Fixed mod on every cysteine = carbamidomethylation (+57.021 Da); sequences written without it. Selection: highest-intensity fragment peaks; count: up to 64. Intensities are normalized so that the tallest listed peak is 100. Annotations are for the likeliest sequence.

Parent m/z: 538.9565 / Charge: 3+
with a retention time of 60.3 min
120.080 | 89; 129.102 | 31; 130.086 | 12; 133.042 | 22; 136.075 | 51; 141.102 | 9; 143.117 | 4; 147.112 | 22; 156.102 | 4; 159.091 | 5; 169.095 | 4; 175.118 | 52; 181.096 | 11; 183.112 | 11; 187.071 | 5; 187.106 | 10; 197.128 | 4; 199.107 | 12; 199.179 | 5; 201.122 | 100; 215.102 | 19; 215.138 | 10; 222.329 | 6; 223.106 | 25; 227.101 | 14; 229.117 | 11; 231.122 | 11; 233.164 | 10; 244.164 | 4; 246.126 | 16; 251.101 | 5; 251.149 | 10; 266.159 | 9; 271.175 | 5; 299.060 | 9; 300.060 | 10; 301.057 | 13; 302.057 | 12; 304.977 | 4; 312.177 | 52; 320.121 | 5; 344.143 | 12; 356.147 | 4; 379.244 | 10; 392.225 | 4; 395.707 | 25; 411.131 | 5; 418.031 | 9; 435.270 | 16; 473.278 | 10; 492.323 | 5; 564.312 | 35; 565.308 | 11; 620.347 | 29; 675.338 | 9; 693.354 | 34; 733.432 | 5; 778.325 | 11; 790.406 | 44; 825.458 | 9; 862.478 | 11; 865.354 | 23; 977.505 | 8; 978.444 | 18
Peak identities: imm(F) (120.080), y1 (175.118), b2 (266.159), y2-NH3 (271.175), internal EPE (356.147), b3 (379.244), y6^2+ (395.707), y3 (435.270), b4 (492.323), y4 (564.312), y5-H2O (675.338), y5 (693.354), y6 (790.406), b7 (825.458)
Likeliest peptide: KHLIFGEPEEFIR [99%]
Mods: none | Chemical formula: C76H115N19O20 | Calculated monoisotopic mass: 1613.8566 Da | Precursor mass error: -5.5 ppm | Explained intensity: 32% | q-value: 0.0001

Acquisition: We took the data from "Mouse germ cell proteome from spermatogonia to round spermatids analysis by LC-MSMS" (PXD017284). Sample: Mus musculus. Sample conditions: material: male germ cells; fraction: fraction 2. Cleaved with trypsin. Instrument: Q Exactive HF, HCD.